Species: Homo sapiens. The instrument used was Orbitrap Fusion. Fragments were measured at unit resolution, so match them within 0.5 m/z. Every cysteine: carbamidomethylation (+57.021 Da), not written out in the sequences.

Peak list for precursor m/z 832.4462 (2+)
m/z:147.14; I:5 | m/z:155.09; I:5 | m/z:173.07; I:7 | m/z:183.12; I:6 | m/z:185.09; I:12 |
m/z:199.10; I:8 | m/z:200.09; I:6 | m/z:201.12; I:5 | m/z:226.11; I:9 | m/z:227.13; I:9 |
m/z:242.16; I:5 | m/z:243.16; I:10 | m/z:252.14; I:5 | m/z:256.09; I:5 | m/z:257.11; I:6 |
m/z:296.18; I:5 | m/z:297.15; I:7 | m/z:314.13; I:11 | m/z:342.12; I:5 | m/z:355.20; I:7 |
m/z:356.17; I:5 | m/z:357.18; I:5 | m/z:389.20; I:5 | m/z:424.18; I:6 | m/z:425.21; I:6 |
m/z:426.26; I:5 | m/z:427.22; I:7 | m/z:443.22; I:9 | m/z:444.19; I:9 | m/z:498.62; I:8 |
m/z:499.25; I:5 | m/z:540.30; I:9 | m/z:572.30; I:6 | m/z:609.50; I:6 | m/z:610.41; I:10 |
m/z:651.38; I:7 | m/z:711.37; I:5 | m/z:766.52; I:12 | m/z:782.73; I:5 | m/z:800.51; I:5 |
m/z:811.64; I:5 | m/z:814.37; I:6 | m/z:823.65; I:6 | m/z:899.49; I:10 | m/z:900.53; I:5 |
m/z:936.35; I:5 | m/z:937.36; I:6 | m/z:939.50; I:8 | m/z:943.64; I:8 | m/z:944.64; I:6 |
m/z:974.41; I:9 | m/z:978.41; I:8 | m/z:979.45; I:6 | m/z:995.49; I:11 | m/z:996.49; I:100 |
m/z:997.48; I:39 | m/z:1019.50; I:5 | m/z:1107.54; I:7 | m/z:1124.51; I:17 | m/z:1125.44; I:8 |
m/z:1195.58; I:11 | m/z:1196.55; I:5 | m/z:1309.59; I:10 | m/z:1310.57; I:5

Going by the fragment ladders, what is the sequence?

Neutral mass 1662.878 Da (precursor m/z 832.4462, 2+).

y ladder, read from the C-terminal end, beginning with water plus a proton (19.018):
y? 185.09: +166.07 = a stretch that the mass alone does not identify
y? 256.09: +71.00 = A
y? 357.18: +101.09 = T
y? 572.30: +215.12 = a gap (could be K/Q + S, or N + T, in either order)
y? 899.49: +327.19 = a stretch that the mass alone does not identify
y? 996.49: +97.00 = P
y? 1124.51: +128.02 = K/Q
y? 1195.58: +71.07 = A
y? 1309.59: +114.01 = N
From the last y ion to the whole peptide (MH+): 354.30 = a stretch that the mass alone does not identify

Stepping through the b ions from the N-terminus, beginning from a proton (1.007):
b2 227.13: +226.12 = a gap (could be E + P, or L/I + L/I, in either order)
b3 355.20: +128.07 = K/Q
b5 540.30: +185.10 = a gap (could be A + N, or G + K/Q, in either order)

What the steps support is [gap 226.12](K/Q)NA(K/Q)P[gap 327.19][gap 215.12]TA[gap 166.07]; they leave the rest open.

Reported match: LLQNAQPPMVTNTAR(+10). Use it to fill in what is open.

LL accounts for the 226.12 gap (calc. 226.168).
PMV accounts for the 327.19 gap (calc. 327.162).
TN accounts for the 215.12 gap (calc. 215.091).
R(+10) accounts for the 166.07 gap (calc. 166.109).
Peptide mass: 1662.875 Da (calculated).

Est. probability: 99%
Interpreted peaks: 185.09 y1 +R(+10), 256.09 y2 +A, 357.18 y3 +T, 572.30 y5 +TN, 899.49 y8 +PMV, 996.49 y9 +P, 1124.51 y10 +Q, 1195.58 y11 +A, 1309.59 y12 +N, 227.13 b2 +LL, 355.20 b3 +Q, 540.30 b5 +NA, 978.41 y9-H2O, 1107.54 y10-NH3, 651.38 b6-NH3, 199.10 a2, 900.53 y8 isotope, 997.48 y9 isotope, 1125.44 y10 isotope, 1196.55 y11 isotope, 1310.57 y12 isotope